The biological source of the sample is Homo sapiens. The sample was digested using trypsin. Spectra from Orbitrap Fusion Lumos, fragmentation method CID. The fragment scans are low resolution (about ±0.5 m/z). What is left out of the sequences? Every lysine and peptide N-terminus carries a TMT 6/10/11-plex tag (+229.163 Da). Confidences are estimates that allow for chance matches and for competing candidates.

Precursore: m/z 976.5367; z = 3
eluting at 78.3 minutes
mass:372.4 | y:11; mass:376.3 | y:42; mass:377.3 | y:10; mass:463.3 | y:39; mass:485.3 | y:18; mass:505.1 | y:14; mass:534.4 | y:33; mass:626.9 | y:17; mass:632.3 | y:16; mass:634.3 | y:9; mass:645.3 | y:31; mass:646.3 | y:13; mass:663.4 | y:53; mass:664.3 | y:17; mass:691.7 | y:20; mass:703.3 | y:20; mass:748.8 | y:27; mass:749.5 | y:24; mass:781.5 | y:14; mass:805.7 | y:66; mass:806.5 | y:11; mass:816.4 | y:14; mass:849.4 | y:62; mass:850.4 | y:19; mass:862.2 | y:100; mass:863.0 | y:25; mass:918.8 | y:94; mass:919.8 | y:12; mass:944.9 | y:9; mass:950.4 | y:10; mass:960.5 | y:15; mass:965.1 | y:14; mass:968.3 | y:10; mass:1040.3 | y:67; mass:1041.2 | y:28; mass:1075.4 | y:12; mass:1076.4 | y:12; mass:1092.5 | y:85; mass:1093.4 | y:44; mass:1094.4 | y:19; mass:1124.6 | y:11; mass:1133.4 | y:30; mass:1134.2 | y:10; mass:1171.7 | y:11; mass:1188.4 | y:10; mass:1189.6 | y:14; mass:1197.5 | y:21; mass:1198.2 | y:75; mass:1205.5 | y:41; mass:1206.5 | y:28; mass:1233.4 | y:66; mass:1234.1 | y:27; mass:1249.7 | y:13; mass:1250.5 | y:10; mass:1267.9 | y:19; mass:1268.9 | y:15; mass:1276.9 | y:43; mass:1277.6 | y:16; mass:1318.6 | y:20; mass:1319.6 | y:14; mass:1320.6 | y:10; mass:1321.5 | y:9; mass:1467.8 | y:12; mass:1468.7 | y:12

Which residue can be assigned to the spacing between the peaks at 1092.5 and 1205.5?
A gap of 113.0 fits leucine or isoleucine (L/I), residue mass 113.1.

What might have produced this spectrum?
STQVPHFLLEDLLLNEWEASK
Certainty: firm

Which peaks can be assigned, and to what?
y1+ 376.3
y1+ 13C 377.3
y2+ 463.3
y3+ 534.4
b9++ 626.9
b4+ 645.3
b4+ 13C 646.3
y4+ 663.4
y4+ 13C 664.3
b10++ 691.7
b11++ 748.8
b12++ 805.7
y5+ 849.4
y5+ 13C 850.4
b13++ 862.2
b14++ 918.8
y6-H2O+ 960.5
b16++ 1040.3
y7-NH3+ 1075.4
y7+ 1092.5
y7+ 13C 1093.4
b17++ or y17-H2O++ 1133.4
b18++ 1197.5
y8+ 1205.5
y8+ 13C 1206.5
b19++ 1233.4
b20++ 1276.9
y9+ 1318.6
y9+ 13C 1319.6

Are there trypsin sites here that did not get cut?
Missed sites: 0.